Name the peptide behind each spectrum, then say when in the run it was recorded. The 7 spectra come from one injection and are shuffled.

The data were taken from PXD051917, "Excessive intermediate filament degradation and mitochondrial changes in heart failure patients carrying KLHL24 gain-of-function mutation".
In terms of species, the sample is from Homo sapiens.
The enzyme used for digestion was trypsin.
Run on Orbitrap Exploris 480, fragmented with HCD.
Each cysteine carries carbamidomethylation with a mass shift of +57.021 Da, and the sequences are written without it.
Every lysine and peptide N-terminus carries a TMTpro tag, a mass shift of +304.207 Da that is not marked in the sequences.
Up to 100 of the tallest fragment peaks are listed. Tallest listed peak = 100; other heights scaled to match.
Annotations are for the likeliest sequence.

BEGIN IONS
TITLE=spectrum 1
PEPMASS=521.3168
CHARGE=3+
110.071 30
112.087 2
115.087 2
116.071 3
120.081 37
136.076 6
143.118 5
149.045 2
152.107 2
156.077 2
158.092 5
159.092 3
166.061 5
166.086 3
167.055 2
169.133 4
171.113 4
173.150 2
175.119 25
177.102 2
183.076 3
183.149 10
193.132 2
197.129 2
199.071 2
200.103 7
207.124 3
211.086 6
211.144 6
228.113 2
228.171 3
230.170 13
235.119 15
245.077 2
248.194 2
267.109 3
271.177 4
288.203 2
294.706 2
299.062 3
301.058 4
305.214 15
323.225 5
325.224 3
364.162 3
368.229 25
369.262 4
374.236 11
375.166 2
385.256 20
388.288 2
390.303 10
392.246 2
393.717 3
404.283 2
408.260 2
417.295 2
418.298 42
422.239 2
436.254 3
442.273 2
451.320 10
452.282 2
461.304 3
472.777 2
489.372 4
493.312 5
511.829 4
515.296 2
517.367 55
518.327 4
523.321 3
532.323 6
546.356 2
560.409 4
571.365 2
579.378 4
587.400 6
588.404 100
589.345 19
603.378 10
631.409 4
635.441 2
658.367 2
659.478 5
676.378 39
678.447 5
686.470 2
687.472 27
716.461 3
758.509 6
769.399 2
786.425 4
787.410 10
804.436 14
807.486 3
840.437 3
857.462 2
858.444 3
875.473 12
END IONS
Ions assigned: y1 +R 175.119, y2 +L 288.203, y3 +P 385.256, y3^2 193.132, y4 +F 532.323, y5 +G 589.345, y6 +S 676.378, y7 +Q 804.436, y8 +A 875.473, b1 +L 418.298, b2 +V 517.367, b3 +A 588.404, b4 +V 687.472, b5 +A 758.509, y1-NH3 158.092, y2-NH3 271.177, y3-NH3 368.229, y4-NH3 515.296, y6-H2O 658.367, y7-H2O 786.425, y7-NH3 787.410, y7-H2O^2 393.717, y8-H2O 857.462, y8-NH3 858.444, a1 390.303, a2 489.372, a3 560.409, a4 659.478, internal-VA-CO 143.118, internal-VA 171.113, internal-PL-CO 183.149, internal-AQ 200.103, internal-PL 211.144, imm R-NH3 112.087, imm F 120.081, cleaved tag 305.214
Call: LVAVAQSGFPLR
Confidence: 0.99
Close rivals: none
Eluted at 110.0 min

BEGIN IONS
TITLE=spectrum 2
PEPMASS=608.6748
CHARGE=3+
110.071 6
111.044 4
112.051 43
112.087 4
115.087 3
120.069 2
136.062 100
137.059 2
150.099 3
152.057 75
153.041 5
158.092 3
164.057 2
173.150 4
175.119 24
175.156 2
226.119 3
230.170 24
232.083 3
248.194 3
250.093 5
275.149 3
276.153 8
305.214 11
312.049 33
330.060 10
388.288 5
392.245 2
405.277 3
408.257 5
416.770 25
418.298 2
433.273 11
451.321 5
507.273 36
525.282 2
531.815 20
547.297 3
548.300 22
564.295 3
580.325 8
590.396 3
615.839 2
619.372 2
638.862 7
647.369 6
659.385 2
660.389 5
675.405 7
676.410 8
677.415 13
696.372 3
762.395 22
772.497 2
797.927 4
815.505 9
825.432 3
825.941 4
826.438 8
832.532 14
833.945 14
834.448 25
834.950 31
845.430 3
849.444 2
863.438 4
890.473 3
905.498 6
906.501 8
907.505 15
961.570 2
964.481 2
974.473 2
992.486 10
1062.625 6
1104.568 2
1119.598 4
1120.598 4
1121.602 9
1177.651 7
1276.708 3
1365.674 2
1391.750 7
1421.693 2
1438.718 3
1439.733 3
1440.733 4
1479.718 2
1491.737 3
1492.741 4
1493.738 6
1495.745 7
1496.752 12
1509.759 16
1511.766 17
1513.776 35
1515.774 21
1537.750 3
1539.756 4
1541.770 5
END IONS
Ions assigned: y1 +R 175.119, y4 +PQK 832.532, y4^2 416.770, y5 +E 961.570, y6 +T 1062.625, y6^2 531.815, y7 +D 1177.651, y8 +V 1276.708, y8^2 638.862, y9 +D 1391.750, y9^2 696.372, b1 +Q 433.273, b2 +D 548.300, b3 +V 647.369, b4 +D 762.395, b5 +T 863.438, b6 +E 992.486, y1-NH3 158.092, y2-NH3 590.396, y4-NH3 815.505, y4-NH3^2 408.257, y7-H2O^2 580.325, b5-H2O 845.430, b6-H2O 974.473, a1 405.277, a3 619.372, imm R-NH3 112.087, cleaved tag 305.214
Call: QDVDTEPQKR
Confidence: 0.99
Close rivals: none
Eluted at 52.9 min

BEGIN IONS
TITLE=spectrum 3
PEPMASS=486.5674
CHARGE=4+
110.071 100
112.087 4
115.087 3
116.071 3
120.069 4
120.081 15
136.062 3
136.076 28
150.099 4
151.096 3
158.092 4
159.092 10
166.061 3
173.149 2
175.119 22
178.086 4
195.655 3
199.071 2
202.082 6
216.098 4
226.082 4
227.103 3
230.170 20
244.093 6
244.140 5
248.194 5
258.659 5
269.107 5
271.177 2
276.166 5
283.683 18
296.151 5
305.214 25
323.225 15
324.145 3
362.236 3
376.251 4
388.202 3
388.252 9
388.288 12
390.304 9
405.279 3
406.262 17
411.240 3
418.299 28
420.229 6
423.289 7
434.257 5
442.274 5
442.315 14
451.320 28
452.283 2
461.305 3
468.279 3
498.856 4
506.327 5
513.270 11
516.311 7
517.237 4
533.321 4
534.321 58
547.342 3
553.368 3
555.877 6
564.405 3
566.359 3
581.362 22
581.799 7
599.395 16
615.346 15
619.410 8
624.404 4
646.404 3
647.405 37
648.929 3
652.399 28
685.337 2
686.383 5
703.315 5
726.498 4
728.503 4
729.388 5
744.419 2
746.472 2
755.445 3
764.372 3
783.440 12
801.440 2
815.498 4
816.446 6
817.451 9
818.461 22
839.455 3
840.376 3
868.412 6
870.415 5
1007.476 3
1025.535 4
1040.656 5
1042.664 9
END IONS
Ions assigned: y1 +K 451.320, y2^2 +K 442.315, y3^2 +L 498.856, y4^2 +N 555.877, y5^2 +S 599.395, y6^2 +V 648.929, b1 +T 406.262, b2 +Q 534.321, b3 +L 647.405, b4 +V 746.472, b2-H2O 516.311, b5-H2O 815.498, a2 506.327, a3 619.410, cleaved tag 305.214
Call: TQLVSNLKK
Confidence: 0.99
Close rivals: none
Eluted at 85.9 min

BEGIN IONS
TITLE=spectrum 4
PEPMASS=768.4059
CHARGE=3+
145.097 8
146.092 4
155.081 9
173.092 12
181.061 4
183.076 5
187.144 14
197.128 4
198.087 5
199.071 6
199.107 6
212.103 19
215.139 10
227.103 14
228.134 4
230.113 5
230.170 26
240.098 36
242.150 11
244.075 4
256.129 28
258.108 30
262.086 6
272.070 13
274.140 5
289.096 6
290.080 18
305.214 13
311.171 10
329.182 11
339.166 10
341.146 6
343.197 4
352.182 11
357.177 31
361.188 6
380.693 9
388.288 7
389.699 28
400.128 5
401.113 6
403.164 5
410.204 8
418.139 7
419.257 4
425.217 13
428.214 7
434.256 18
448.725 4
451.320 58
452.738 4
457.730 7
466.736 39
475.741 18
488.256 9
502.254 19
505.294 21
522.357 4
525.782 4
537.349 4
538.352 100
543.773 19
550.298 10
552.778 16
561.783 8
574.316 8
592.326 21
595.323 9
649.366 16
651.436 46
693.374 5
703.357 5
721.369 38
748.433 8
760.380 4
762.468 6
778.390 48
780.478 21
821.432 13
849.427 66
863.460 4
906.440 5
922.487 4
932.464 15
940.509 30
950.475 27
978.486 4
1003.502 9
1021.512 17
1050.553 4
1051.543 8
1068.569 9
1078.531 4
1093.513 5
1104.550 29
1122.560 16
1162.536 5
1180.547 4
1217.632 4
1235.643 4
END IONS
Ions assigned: y1 +K 451.320, y2 +S 538.352, y3 +L 651.436, y4 +E 780.478, y5 +C 940.509, y6 +Q 1068.569, b1 +E 434.256, b2 +A 505.294, b3 +S 592.326, b4 +E 721.369, b5 +G 778.390, b6 +A 849.427, b7 +T 950.475, b8 +A 1021.512, b9 +T 1122.560, b10 +L 1235.643, y4-H2O 762.468, y6-H2O 1050.553, y6-NH3 1051.543, y6-H2O^2 525.782, b3-H2O 574.316, b4-H2O 703.357, b5-H2O 760.380, b7-H2O 932.464, b8-H2O 1003.502, b9-H2O 1104.550, b10-H2O 1217.632, a4 693.374, a6 821.432, internal-AT-CO 145.097, internal-AT-H2O 155.081, internal-AT 173.092, internal-TL-CO 187.144, internal-TL-H2O 197.128, internal-GAT-H2O 212.103, internal-TL 215.139, internal-GAT 230.113, internal-EGA-H2O 240.098, internal-LQ 242.150, internal-TAT-H2O 256.129, internal-EGA 258.108, internal-CE-CO 262.086, internal-CE-H2O 272.070, internal-TAT 274.140, internal-QC 289.096, internal-CE 290.080, internal-TLQ 343.197, internal-QCE-H2O 400.128, internal-CEL 403.164, internal-QCE 418.139, cleaved tag 305.214
Call: EASEGATATLQCELSK
Confidence: 0.99
Close rivals: none
Eluted at 89.9 min

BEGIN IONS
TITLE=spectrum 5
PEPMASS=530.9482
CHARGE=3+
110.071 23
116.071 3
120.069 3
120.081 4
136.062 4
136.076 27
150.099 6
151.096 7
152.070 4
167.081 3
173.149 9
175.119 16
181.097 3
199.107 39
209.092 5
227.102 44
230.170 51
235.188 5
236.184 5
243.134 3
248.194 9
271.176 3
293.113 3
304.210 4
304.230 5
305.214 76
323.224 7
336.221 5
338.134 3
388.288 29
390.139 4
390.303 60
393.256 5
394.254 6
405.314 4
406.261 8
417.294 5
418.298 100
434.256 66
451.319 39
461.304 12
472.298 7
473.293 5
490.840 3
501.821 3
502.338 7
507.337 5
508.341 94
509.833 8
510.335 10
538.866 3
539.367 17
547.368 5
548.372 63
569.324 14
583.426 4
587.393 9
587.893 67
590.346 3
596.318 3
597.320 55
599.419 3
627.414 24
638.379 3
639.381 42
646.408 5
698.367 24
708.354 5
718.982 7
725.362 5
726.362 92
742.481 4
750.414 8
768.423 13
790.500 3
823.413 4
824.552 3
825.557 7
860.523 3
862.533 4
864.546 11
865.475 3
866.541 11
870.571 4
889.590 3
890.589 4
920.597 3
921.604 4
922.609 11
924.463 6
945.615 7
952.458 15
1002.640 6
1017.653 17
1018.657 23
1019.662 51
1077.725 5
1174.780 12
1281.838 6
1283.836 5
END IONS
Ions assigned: y1 +K 451.319, y2 +G 508.341, y3 +M 639.381, y4 +E 768.423, y5 +P 865.475, b1 +E 434.256, b2 +Y 597.320, b3 +E 726.362, b4 +P 823.413, b5 +E 952.458, y4-H2O 750.414, b3-H2O 708.354, a1 406.261, a2 569.324, a3 698.367, a5 924.463, imm Y 136.076, cleaved tag 305.214
Call: EYEPEMGK
Confidence: 0.99
Close rivals: none
Eluted at 74.8 min

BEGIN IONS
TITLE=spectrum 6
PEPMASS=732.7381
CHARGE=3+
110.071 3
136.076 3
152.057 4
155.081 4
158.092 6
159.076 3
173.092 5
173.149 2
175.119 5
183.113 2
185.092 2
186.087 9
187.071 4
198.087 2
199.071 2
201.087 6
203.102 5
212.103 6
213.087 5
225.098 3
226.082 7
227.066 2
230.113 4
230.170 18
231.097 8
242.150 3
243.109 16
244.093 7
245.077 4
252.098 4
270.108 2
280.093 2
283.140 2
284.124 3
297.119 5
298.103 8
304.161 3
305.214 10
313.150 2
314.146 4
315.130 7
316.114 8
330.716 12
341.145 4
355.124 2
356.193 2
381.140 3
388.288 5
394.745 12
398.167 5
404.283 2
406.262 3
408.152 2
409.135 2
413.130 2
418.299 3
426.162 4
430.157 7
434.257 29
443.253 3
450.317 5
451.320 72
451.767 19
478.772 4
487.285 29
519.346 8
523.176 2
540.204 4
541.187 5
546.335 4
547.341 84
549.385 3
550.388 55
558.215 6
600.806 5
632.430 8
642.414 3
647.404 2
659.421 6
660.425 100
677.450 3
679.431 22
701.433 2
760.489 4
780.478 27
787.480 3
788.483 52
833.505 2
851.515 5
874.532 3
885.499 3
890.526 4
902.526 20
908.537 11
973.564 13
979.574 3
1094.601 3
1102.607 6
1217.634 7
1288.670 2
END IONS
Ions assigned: y1 +K 451.320, y2 +V 550.388, y3 +E 679.431, y4 +T 780.478, y5 +A 851.515, y6 +G 908.537, y7 +A 979.574, y8 +D 1094.601, b1 +E 434.257, b2 +L 547.341, b3 +I 660.425, b4 +Q 788.483, b5 +N 902.526, b6 +A 973.564, b7 +E 1102.607, b8 +D 1217.634, b9 +A 1288.670, y5-H2O 833.505, y6-H2O 890.526, b3-H2O 642.414, b5-NH3 885.499, a1 406.262, a2 519.346, a3 632.430, a4 760.489, a5 874.532, internal-AT-H2O 155.081, internal-NA-CO 158.092, internal-DA-CO 159.076, internal-AT 173.092, internal-NA 186.087, internal-DA 187.071, internal-AE 201.087, internal-TE-CO 203.102, internal-GAT-H2O 212.103, internal-TE-H2O 213.087, internal-ED-H2O 227.066, internal-GAT 230.113, internal-TE 231.097, internal-IQ 242.150, internal-QN 243.109, internal-DAG 244.093, internal-ED 245.077, internal-NAE-H2O 297.119, internal-AED-H2O 298.103, internal-QNA 314.146, internal-NAE 315.130, internal-AED 316.114, internal-IQN 356.193, internal-NAED 430.157, cleaved tag 305.214
Call: ELIQNAEDAGATEVK
Confidence: 0.99
Close rivals: none
Eluted at 91.4 min

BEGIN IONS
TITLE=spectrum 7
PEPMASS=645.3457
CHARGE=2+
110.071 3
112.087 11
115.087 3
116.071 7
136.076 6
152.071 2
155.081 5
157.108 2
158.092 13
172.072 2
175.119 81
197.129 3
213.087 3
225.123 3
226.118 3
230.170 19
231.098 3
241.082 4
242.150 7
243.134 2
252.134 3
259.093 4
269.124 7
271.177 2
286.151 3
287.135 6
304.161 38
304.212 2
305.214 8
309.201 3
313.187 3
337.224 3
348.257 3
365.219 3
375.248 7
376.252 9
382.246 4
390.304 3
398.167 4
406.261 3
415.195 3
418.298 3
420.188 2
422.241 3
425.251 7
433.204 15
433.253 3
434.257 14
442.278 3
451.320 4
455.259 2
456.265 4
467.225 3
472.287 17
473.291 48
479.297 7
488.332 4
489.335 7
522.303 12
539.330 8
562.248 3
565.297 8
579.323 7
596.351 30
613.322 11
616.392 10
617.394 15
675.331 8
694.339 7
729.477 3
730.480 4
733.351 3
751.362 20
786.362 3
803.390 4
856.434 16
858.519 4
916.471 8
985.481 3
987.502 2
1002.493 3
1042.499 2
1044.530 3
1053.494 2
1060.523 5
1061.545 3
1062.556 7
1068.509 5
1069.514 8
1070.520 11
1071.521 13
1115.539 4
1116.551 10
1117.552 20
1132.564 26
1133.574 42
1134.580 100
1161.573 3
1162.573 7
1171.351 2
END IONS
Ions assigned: y1 +R 175.119, y4 +PGL 442.278, y5 +P 539.330, y6 +G 596.351, y8 +ME 856.434, b1 +E 434.257, b2 +M 565.297, b3 +E 694.339, b4 +G 751.362, b7 +PPG 1002.493, y1-H2O 157.108, y1-NH3 158.092, y2-NH3 271.177, y4-NH3 425.251, y5-NH3 522.303, y6-NH3 579.323, b4-H2O 733.351, a1 406.261, internal-GPP 252.134, internal-PPGL 365.219, imm R-NH3 112.087, cleaved tag 305.214
Call: EMEGPPGLR
Confidence: 0.99
Close rivals: none
Eluted at 73.3 min